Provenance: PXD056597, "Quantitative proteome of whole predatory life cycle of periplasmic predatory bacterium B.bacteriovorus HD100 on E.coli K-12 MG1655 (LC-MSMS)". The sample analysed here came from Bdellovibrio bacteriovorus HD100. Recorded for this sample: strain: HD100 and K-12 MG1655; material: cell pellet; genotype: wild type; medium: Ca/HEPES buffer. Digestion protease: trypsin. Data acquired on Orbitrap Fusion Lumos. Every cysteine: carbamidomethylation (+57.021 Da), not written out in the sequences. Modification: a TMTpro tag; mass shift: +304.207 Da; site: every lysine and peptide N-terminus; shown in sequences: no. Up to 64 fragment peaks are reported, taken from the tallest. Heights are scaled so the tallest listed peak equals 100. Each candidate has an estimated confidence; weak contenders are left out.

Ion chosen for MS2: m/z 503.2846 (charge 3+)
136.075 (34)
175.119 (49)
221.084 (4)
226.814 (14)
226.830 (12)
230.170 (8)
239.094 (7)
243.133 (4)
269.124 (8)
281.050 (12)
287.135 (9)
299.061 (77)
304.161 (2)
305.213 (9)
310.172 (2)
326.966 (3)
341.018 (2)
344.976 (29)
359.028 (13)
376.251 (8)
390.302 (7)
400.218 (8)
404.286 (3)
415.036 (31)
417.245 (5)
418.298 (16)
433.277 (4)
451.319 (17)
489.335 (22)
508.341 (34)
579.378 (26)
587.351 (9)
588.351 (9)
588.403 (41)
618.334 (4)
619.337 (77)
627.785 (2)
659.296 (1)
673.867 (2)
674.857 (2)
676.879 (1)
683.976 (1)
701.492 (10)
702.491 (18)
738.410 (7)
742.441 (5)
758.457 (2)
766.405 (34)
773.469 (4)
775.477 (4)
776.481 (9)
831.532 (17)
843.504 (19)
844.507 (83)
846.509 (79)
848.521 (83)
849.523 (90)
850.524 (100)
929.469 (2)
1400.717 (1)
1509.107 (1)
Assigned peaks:
y1	451.319
y2	508.341
y3	579.378
y4	742.441
b1	376.251
b3	619.337
b4	766.405
b5	929.469
a4	738.410
immonium Y	136.075
tag ion	305.213
Rank 1: AQDFYAGK [0.99]
Modified residues: only the fixed ones | Molecular formula: C57[13C]14H108N12[15N]4O19 | Monoisotopic mass: 1506.8328 Da | Mass error: -0.5 ppm | Backbone bonds with an ion: 6 of 7 | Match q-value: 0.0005 | Species: Bdellovibrio bacteriovorus | Observed mass: 1506.832 Da | Order taken from the database: Q2-D3